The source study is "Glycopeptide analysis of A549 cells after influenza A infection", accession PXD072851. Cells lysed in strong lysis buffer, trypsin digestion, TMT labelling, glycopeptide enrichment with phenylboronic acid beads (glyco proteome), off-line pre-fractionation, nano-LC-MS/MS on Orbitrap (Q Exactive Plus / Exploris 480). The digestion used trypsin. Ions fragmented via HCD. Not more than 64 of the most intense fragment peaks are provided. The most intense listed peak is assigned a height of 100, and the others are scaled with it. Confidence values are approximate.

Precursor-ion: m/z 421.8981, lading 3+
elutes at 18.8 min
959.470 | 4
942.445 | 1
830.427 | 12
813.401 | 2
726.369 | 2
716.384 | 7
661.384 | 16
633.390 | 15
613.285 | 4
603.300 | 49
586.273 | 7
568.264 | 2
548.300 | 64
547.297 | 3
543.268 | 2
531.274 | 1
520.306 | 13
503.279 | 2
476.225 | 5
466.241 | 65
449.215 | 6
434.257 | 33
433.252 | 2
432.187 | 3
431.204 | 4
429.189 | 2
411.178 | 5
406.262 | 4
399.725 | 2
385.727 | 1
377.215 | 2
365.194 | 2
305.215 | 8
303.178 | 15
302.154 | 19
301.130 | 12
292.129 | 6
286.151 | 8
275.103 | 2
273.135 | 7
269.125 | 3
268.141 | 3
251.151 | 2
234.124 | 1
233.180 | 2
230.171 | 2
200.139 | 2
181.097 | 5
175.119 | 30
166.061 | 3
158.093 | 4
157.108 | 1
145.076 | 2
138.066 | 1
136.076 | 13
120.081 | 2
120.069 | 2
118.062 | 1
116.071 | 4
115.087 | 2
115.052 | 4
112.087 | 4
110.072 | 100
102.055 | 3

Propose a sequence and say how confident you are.
(tmtpro)-ENIHYQR (0.99)

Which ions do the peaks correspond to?
- 110.072: immonium H
- 466.241: y3+
- 548.300: b2+
- 603.300: y4+
- 434.257: b1+
- 175.119: y1+
- 302.154: y4++
- 661.384: b3+
- 633.390: a3+
- 303.178: y2+
- 520.306: a2+
- 136.076: immonium Y
- 301.130: int(HY)
- 830.427: y6+
- 305.215: whole tag
- 286.151: y2-NH3+
- 273.135: int(HY-CO)
- 586.273: y4-NH3+
- 716.384: y5+
- 292.129: int(YQ)
- 449.215: y3-NH3+
- 112.087: immonium R-NH3
- 406.262: a1+
- 158.093: y1-NH3+
- 102.055: immonium E
- 813.401: y6-NH3+
- 365.194: int(NIH)
- 399.725: b4++
- 251.151: int(IH)
- 429.189: int(HYQ)
- 157.108: y1-H2O+
- 531.274: b2-NH3+

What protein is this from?
Contactin-1 (CNTN1, Q12860, Homo sapiens), residues 552 to 558.

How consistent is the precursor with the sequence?
Error in ppm: +2.6 (calculated m/z 421.8970).

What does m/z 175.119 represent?
m/z 175.119 = y1+; the last residue (R), charge 1+.

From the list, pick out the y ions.
y1, y2, y3, y4, y5 and y6.